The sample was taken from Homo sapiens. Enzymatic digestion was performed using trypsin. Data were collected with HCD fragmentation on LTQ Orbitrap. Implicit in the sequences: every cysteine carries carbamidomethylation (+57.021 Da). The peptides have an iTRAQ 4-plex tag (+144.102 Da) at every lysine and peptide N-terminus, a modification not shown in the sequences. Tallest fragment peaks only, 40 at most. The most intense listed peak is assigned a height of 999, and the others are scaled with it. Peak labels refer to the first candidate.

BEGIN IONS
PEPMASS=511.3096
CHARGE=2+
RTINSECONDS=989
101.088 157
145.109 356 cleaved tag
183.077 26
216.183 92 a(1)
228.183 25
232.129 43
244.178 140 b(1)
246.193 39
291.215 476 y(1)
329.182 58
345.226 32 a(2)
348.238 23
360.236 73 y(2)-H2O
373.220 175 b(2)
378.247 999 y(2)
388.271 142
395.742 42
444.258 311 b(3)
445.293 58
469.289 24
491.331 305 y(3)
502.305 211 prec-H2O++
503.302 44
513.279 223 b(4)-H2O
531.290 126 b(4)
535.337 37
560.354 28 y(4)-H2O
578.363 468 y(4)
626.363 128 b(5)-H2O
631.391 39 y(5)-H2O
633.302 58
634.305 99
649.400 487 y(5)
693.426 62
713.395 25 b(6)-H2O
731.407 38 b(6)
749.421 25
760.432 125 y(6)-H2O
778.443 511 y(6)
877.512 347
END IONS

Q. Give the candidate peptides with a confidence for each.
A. VEASISK, secure